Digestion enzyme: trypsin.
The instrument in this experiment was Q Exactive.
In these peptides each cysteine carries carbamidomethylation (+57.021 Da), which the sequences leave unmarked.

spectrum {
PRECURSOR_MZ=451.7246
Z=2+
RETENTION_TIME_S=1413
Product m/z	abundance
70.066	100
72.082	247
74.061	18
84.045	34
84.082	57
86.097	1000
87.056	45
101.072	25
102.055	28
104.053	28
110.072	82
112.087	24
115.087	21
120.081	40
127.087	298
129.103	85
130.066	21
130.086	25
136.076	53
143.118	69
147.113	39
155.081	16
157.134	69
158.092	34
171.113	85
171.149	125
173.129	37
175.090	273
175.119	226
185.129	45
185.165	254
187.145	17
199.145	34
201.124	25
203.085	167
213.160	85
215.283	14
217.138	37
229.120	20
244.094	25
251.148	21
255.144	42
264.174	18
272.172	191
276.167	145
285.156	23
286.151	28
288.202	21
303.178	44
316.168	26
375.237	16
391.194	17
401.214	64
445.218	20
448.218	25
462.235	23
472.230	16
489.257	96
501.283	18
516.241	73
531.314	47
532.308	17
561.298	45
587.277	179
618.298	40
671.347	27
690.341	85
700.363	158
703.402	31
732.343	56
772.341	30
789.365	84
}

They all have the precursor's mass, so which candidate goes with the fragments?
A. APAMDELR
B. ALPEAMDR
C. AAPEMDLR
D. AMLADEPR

The answer is AMLADEPR, option D.

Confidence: high, 99%
Identified fragments:
ion	m/z
P immonium	70.07
E-H2O immonium	84.05
L/I immonium	86.10
E immonium	102.06
M immonium	104.05
R-NH3 immonium	112.09
internal LA-CO	157.13
y1-NH3	158.09
a2	175.09
y1	175.12
internal LA	185.13
b2	203.09
y2-NH3	255.14
y2	272.17
b3	316.17
y3	401.21
y4	516.24
y5	587.28
y6	700.36
Looks chimeric with: LGNEWQR (2+, m/z 451.73): b2 171.11, b3 285.16, y2 303.18, y3 489.26, y4 618.30, y5 732.34, y6 789.37